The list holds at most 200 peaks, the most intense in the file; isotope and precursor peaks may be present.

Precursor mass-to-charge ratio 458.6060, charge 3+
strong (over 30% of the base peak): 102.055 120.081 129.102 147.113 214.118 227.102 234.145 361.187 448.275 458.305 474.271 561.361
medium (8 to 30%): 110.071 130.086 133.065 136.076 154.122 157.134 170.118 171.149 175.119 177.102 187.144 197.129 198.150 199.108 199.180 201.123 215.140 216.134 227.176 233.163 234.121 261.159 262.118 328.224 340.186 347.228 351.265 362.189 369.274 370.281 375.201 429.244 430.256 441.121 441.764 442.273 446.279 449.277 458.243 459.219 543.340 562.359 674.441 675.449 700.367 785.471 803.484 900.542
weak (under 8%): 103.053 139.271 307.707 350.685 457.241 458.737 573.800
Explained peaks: y1+ = 147.113, y2+ = 234.145, y3+ = 347.228, y4+ = 448.275, y5+ = 561.361, y6+ = 674.441, y7+ = 803.484, y8+ = 900.542, b2+ = 214.118, b3+ = 361.187, b4+ = 474.271, b6+ = 700.367, y1-H2O+ = 129.102, y1-NH3+ = 130.086, y2-H2O+ = 216.134, y7-H2O+ = 785.471, y8-H2O++ = 441.764, a4+ = 446.279, int IT-CO = 187.144, int IT-H2O = 197.129, int PE-CO = 199.108, int II-CO = 199.180, int LS = 201.123, int IT = 215.140, int PE = 227.102, int II = 227.176, int FL-CO = 233.163, int NF-CO = 234.121, int FL = 261.159, int NF = 262.118, int IIT = 328.224, int LPE = 340.186, int NFL = 375.201, imm(E) = 102.055, imm(F) = 120.081, b3+ 13C = 362.189, y4+ 13C = 449.277, y6+ 13C = 675.449
Rank 1: VNFLPEIITLSK
Chance of being right: 99%
PTMs: none
Chemical formula: C65H108N14O18
Theoretical neutral mass: 1372.7966 Da
Precursor mass error: -0.3 ppm
Backbone bonds with an ion: 10 of 11
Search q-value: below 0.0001
Protein match: Cytoplasmic dynein 1 heavy chain 1 (DYNC1H1, E1BDX8)
Organism: Bos taurus
Measured neutral mass: 1372.796 Da
Order not fixed by the main ion series: V1-N2

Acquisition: Taxonomy: Bos taurus. Experimental condition: strain: German Holstein; material: kidney cortex and medulla; medium: total mixed ration, 15% crude protein. Digestion was done with trypsin. Acquisition was done on Q Exactive HF.